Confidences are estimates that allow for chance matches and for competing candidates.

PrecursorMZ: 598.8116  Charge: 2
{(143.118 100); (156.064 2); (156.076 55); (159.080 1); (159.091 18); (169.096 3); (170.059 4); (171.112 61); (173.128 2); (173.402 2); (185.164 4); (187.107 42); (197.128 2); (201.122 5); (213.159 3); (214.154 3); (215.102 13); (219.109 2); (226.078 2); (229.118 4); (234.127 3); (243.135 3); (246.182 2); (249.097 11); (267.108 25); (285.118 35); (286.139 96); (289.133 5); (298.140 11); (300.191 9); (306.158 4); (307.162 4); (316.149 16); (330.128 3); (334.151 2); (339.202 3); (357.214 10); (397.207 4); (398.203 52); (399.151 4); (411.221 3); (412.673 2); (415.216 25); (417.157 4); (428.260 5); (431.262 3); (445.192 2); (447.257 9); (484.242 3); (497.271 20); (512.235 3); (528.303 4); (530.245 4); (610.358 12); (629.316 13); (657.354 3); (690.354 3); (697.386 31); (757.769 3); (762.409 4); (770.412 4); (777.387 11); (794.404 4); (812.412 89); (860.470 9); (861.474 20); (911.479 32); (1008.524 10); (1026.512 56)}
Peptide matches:
1) GLDVDSLVIEH 99%
Mods: none | Precursor error: +0.1 ppm | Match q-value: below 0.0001 | Protein match: Large ribosomal subunit protein uL22 (RPL17, P18621) | Species: Homo sapiens | Observed mass: 1195.609 Da | Termini: one end was not made by the enzyme | Order not fixed by the main ion series: G1-L2
Peak identities: {"143.118": "a2", "286.139": "b3", "812.412": "y7", "171.112": "b2", "1026.512": "y9", "156.076": "y1", "398.203": "y3", "187.107": "DV-CO internal", "285.118": "y2", "911.479": "y8", "697.386": "y6", "415.216": "VDSL internal", "267.108": "y2-H2O", "497.271": "y4", "316.149": "DSL internal", "215.102": "DV internal", "610.358": "y5", "298.140": "DSL-H2O internal", "300.191": "SLV internal", "201.122": "SL internal", "417.157": "DVDS internal", "229.118": "LD internal", "794.404": "y7-H2O", "185.164": "LV-CO internal", "213.159": "LV internal", "330.128": "DVD internal", "243.135": "IE internal", "173.128": "SL-CO internal"}

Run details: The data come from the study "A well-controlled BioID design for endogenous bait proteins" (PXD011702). The sample under study is from Homo sapiens. Experimental condition: strain: HCT116; material: cells; treatment: doxorubicin and biotin; dose: doxorubicin 1 µM; biotin 50 µM; time: 24 h; medium: McCoy's 5A with dialyzed FBS; extract: streptavidin enrichment of biotinylated proteins. The protein sample was treated with trypsin for digestion. Source instrument: Q Exactive. Fragment m/z values are singly charged equivalents where a charge could be assigned, and as recorded otherwise.